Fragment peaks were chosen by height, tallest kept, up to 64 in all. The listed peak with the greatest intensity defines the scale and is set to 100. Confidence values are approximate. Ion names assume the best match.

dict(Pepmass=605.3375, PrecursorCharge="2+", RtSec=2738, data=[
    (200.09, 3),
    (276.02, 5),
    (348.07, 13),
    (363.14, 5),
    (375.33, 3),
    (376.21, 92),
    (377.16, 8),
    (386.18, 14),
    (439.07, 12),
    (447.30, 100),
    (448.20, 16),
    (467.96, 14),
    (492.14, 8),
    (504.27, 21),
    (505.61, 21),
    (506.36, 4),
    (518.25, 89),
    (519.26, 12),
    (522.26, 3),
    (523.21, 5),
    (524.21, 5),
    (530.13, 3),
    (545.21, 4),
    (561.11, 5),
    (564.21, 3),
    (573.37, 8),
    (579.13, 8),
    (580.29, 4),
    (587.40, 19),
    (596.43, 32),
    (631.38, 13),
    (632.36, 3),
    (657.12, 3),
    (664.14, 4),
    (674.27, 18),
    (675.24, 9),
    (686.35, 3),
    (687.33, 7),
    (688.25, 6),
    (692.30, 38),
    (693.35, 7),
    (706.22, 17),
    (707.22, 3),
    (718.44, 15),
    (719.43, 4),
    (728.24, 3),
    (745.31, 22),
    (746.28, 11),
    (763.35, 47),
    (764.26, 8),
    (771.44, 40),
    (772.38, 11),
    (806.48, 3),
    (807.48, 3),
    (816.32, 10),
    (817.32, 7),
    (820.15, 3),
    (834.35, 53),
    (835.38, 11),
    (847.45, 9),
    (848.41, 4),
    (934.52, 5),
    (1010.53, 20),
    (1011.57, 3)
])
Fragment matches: {"y1": 376.21, "y2": 447.30, "y3": 518.25, "y4": 631.38, "y5": 718.44, "y6": 847.45, "y7": 1010.53, "b2": 200.09, "b3": 363.14, "b4": 492.14, "b5": 579.13, "b6": 692.30, "b7": 763.35, "b8": 834.35, "b5-H2O": 561.11, "b6-H2O": 674.27, "b7-H2O": 745.31, "b8-H2O": 816.32, "parent-H2O 2+": 596.43, "y1 13C": 377.16, "y2 13C": 448.20, "y3 13C": 519.26, "b5 13C": 580.29, "y4 13C": 632.36, "b6 13C": 693.35, "y5 13C": 719.43, "b7 13C": 764.26, "b8 13C": 835.38, "y6 13C": 848.41, "y7 13C": 1011.57}
Ranking: {"AQYESLAAK(+229.16)": "65%", "AQYESIAAK(+229.16)": "30%"}
Measured neutral mass: 1208.660 Da

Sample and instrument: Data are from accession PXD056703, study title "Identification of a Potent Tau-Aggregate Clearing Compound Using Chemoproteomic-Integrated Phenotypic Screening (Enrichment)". Sample: Homo sapiens. Chemoproteomic target identification for a tau-aggregate clearing compound: SH-SY5Y cells were treated with photoaffinity/alkyne probe compounds with or without excess competitor compound, and probe-labelled proteins were enriched and quantified by TMT multiplexing. The study aims to find the protein targets (e.g. ER thioredoxin-domain proteins) that mediate tau aggregate clearance. The sample: strain: SH-SY5Y; material: cell lysate; extract: streptavidin enrichment of probe-labelled proteins. Digestion enzyme: trypsin. Instrument: Orbitrap Fusion Lumos (fragmentation by CID). The fragment scans are low resolution (about ±0.5 m/z).